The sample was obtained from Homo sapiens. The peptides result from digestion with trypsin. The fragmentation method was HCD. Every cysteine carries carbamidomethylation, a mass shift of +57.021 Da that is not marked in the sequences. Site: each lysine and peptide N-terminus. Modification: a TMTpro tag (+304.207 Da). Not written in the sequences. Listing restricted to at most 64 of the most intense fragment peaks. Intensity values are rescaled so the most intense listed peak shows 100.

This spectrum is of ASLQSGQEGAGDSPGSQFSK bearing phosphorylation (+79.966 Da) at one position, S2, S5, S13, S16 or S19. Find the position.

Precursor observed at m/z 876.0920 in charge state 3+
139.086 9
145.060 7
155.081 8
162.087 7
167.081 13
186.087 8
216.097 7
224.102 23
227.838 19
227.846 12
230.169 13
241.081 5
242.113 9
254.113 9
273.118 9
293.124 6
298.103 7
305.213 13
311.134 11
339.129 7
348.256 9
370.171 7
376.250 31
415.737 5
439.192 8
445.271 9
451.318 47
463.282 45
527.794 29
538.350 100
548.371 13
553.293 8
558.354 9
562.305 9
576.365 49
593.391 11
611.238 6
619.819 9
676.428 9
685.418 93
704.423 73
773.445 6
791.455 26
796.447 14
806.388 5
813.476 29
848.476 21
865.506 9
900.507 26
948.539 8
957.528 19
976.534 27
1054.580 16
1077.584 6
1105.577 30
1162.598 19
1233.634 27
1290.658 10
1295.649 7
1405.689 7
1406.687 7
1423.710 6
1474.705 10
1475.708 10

Site assignment: S13 (ASLQSGQEGAGDS(ph)PGSQFSK). Ion(s) y_7^2+ at 527.794, y_5 at 900.507 and y_6 at 957.528: match for S13, no match for S16. Localization to S13 is in line with y_7^2+ at 527.794, y_2 at 538.350 and y_3 at 685.418; localization to S19 is not. There is a fit between b_7 at 976.534, b_8 at 1105.577 and b_10 at 1233.634 and S13, and none between b_7 at 976.534, b_8 at 1105.577 and b_10 at 1233.634 and S5.

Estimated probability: 99%
Ion assignments: 145.06 int. SG; 155.08 int. PG; 186.09 int. GQ; 216.10 int. QS; 224.10 int. PGS-H2O; 242.11 int. PGS; 273.12 int. QSG; 305.21 whole tag; 348.26 a_1; 370.17 int. PGSQ; 376.25 b_1; 445.27 b_2-H2O; 451.32 y_1; 463.28 b_2; 527.79 y_7^2+; 538.35 y_2; 548.37 a_3; 558.35 b_3-H2O; 562.31 y_8-H3PO4^2+; 576.37 b_3; 619.82 y_9-H3PO4^2+; 676.43 a_4; 685.42 y_3; 704.42 b_4; 773.45 b_5-H2O; 791.46 b_5; 796.45 y_4-NH3; 813.48 y_4; 848.48 b_6; 900.51 y_5; 948.54 a_7; 957.53 y_6; 976.53 b_7; 1054.58 y_7; 1077.58 a_8; 1105.58 b_8; 1162.60 b_9; 1233.63 b_10; 1290.66 b_11; 1295.65 y_10-H3PO4; 1405.69 b_12; 1406.69 b_12 isotope; 1423.71 y_12-H3PO4; 1474.71 b_13-H3PO4; 1475.71 b_13-H3PO4 isotope